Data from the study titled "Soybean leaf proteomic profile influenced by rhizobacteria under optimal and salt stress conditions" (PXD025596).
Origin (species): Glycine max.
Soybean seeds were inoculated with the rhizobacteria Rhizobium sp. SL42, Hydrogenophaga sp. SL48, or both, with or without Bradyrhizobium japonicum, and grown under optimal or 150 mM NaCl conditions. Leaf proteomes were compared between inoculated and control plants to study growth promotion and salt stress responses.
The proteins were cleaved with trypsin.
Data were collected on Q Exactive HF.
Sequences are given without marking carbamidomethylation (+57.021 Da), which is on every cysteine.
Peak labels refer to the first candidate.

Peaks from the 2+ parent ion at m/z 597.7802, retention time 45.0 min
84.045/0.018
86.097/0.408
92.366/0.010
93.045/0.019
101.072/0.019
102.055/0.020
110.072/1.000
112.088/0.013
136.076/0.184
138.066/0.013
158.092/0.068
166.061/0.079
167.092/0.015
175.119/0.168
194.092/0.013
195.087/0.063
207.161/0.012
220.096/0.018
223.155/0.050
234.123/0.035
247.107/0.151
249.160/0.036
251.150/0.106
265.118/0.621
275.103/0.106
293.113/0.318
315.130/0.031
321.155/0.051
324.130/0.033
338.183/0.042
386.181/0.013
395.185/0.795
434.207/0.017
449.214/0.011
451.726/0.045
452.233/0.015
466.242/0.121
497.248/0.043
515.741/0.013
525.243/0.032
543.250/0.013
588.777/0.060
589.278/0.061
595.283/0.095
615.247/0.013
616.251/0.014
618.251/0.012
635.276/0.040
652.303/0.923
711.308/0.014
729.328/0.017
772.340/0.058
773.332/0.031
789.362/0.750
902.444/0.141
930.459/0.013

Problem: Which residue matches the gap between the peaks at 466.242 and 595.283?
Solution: The residue matching the gap of 129.041 is glutamate (E), residue mass 129.043.

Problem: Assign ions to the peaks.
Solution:
y1 +R	175.119
y2 +Y	338.183
y3 +Q	466.242
y4 +E	595.283
y5 +G	652.303
y6 +H	789.362
y6++	395.185
y7 +I	902.444
y7++	451.726
b2 +EY	293.113
b4 +IH	543.250
y1-NH3	158.092
y2-NH3	321.155
y3-NH3	449.214
y5-NH3	635.276
y6-NH3	772.340
y6-H2O++	386.181
b2-H2O	275.103
b4-H2O	525.243
b6-H2O	711.308
a1	102.055
a2	265.118
precursor-H2O++	588.777
internal HG-CO	167.092
internal HG	195.087
internal IH-CO	223.155
internal IH	251.150
internal GEQ	315.130
internal HGE	324.130
imm(E-H2O)	84.045
imm(L/I)	86.097
imm(Q)	101.072
imm(H)	110.072
imm(R-NH3)	112.088
imm(Y)	136.076
precursor-H2O++ isotope	589.278

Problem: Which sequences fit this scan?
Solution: EYIHGEQYR
Est. probability: 99%